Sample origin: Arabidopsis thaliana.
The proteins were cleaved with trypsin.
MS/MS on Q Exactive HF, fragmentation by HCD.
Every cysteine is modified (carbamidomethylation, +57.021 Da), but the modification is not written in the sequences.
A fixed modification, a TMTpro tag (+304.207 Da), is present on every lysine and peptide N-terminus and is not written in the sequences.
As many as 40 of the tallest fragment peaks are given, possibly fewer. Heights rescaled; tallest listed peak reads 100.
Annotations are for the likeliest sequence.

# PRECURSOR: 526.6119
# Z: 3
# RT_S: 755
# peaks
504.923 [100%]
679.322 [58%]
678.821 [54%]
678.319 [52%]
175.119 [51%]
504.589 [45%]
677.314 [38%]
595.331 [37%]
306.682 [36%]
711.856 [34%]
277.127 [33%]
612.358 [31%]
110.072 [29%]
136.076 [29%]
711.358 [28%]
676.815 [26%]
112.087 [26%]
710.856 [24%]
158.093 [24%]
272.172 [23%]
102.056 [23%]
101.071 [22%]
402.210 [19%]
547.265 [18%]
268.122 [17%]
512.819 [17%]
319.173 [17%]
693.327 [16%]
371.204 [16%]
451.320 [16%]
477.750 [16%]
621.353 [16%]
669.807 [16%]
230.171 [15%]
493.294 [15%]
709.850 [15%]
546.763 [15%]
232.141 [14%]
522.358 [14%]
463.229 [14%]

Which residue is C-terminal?
Residue: arginine (R).

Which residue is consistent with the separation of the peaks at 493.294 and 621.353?
The gap comes to 128.059. The residue that fits is glutamine (Q), residue mass 128.059.

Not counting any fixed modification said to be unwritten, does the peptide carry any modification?
None to report.

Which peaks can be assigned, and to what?
175.119 y1 +R, 272.172 y2 +P, 612.358 y5 +PSR, 306.682 y5(2+), 371.204 y6(2+) +E, 493.294 b2 +TS, 621.353 b3 +Q, 158.093 y1-17, 595.331 y5-17, 101.071 immonium Q, 102.056 immonium E, 112.087 immonium R-17

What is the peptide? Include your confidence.
TSQSEEPSRPR (confidence 0.99)

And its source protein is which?
U1 small nuclear ribonucleoprotein 70 kDa (RNU1, Q42404), residues 252 to 262 (not unique: other genes encoding it, 1).